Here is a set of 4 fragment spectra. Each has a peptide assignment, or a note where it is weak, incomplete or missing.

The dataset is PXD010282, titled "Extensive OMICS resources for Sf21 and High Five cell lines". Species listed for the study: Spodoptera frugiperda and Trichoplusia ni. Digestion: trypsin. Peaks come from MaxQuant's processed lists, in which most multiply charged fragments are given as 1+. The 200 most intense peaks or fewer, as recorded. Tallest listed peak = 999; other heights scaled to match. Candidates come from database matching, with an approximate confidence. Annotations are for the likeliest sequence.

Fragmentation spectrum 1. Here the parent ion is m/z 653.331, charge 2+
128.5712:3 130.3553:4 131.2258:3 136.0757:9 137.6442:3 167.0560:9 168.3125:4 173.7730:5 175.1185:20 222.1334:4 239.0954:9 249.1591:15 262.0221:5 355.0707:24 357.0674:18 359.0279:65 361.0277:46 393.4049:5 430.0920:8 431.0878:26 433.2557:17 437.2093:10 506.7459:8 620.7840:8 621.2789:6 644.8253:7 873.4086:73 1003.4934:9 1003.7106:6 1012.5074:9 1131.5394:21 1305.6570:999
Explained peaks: p (1305.6570), y8 (873.4086), b10 (1131.5394), y1 (175.1185), b3 (433.2557), a2 (249.1591), y8 2+ (437.2093), imm Y (136.0757), b9 (1003.4934), y9-NH3 2+ (506.7459), p-NH3 2+ (644.8253)
Hits: {"YLRPEEGSAQR": 0.60}

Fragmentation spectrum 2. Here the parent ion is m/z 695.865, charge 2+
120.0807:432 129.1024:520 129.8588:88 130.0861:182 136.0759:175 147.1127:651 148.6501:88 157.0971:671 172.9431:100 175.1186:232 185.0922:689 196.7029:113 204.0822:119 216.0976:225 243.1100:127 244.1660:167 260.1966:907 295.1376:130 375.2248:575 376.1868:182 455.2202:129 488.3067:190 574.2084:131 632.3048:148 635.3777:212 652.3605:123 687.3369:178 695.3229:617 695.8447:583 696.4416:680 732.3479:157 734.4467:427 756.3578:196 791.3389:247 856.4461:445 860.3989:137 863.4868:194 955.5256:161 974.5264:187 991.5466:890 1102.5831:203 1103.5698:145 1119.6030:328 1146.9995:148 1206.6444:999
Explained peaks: y10 (1206.6444), y2 (260.1966), y8 (991.5466), b2 (185.0922), a2 (157.0971), y1 (147.1127), y3 (375.2248), y1-H2O (129.1024), imm F (120.0807), y6 (734.4467), y9 (1119.6030), internal SQ (216.0976), y5 (635.3777), y9-NH3 (1102.5831), b7 (756.3578), y7 (863.4868), y4 (488.3067), y8-NH3 (974.5264), y1-NH3 (130.0861), internal EVF (376.1868)
Hits: {"SPSQQEVFIDLK": 0.99}
PTMs: none

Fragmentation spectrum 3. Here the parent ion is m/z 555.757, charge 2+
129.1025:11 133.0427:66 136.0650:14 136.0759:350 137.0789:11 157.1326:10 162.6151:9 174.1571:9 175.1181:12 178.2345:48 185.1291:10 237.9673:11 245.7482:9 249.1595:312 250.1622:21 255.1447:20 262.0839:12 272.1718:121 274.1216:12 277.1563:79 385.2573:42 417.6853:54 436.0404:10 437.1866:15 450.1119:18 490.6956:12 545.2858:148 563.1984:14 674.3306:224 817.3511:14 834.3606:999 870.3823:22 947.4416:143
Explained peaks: y6 (834.3606), imm Y (136.0759), a2 (249.1595), y5 (674.3306), y4 (545.2858), y7 (947.4416), y2 (272.1718), b2 (277.1563), imm C(cam) (133.0427), y6 2+ (417.6853), y3 (385.2573), a2 13C (250.1622), y2-NH3 (255.1447), internal C(+57.02)EC(+57.02) (450.1119), b3 (437.1866), internal LC(+57.02)EC(+57.02) (563.1984), y1 (175.1181), internal LC(+57.02) (274.1216), imm Y 13C (137.0789)
Hits: {"YLC(+57.02)EC(+57.02)LPR": 0.99}
PTMs: carbamidomethylation on C3 and carbamidomethylation on C5; Source protein: 6-phosphogluconolactonase (LOC113503107, A0A7E5WIW6); Organism: Trichoplusia ni

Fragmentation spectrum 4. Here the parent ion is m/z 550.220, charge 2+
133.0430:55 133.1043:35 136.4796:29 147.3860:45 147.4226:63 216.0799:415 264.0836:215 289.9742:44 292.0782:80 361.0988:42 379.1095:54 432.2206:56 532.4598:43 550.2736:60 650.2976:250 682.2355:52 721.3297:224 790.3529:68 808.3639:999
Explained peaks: y8 (808.3639), y6 (650.2976), y7 (721.3297), a2 (264.0836), b2 (292.0782), y8-H2O (790.3529), y4 (432.2206), a1 (133.0430), b3 (379.1095), b3-H2O (361.0988)
Hits: {"C(+57.02)MSASMGEAR": 0.90}
PTMs: carbamidomethylation on C1